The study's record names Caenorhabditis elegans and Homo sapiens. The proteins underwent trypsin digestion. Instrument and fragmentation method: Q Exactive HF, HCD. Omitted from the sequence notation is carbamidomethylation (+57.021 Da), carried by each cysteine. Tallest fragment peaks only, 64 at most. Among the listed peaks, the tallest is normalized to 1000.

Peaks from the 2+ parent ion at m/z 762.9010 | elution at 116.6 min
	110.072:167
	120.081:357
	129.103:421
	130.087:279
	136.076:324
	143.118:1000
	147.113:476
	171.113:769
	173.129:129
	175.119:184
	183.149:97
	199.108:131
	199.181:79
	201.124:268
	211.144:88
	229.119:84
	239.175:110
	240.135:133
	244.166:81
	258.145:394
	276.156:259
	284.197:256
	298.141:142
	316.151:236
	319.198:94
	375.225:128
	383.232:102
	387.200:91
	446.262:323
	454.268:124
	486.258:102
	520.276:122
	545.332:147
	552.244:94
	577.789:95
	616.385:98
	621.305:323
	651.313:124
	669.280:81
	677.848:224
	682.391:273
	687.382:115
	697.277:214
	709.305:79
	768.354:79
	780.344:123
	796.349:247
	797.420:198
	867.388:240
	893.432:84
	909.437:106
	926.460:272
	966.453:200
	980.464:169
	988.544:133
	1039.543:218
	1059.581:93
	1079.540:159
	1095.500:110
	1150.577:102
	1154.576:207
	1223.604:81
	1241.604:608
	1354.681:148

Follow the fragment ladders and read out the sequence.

For precursor m/z 762.9010 and charge 2+: neutral mass 1523.787 Da.

y series, read from the C-terminus, starting from water plus a proton (19.018):
y1 147.113: +128.095 = K
y2 276.156: +129.043 = E
y3 375.225: +99.069 = V
y4 446.262: +71.037 = A
y5 545.332: +99.070 = V
y6 682.391: +137.059 = H
y7 797.420: +115.029 = D
y8 926.460: +129.040 = E
y9 1039.543: +113.083 = L/I
y10 1154.576: +115.033 = D
y11 1241.604: +87.028 = S
y12 1354.681: +113.077 = L/I
Remaining mass between the last y ion and MH+: 170.11 = a gap that fits A + V, or G + L/I (order open)

For the b series, read from the N-terminus and start from a proton (1.007):
b2 171.113: +170.106 = a gap that fits A + V, or G + L/I (order open)
b3 284.197: +113.084 = L/I
b5 486.258: +202.061 = a gap that fits A + M, or D + S (order open)
b ion 980.464: +494.206 = a gap, left open
b ion 1079.540: +99.076 = V
b ion 1150.577: +71.037 = A
Subtract the last b ion from the whole peptide (MH+, less water): 356.21 = a gap, left open

Sequence with mass gaps: {170.106}LSDLEDHVAVEK. L stands for leucine or isoleucine, which have the same mass.

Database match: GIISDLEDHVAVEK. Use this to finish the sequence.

170.106 = GI (calculated 170.106)
Peptide mass: 1523.783 Da (calculated).

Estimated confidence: confident, 99%
Annotation: 110.072 -> imm. H, 129.103 -> y1-H2O, 130.087 -> y1-NH3, 143.118 -> a2, 147.113 -> y1, 171.113 -> b2, 173.129 -> internal IS-CO, 201.124 -> internal IS, 229.119 -> internal DL, 258.145 -> y2-H2O, 276.156 -> y2, 284.197 -> b3, 298.141 -> internal ISD-H2O, 316.151 -> internal ISD, 375.225 -> y3, 446.262 -> y4, 486.258 -> b5, 520.276 -> y9++, 545.332 -> y5, 577.789 -> y10++, 621.305 -> y11++, 677.848 -> y12++, 682.391 -> y6, 797.420 -> y7, 909.437 -> y8-NH3, 926.460 -> y8, 980.464 -> b9, 1039.543 -> y9, 1079.540 -> b10, 1150.577 -> b11, 1154.576 -> y10, 1223.604 -> y11-H2O, 1241.604 -> y11, 1354.681 -> y12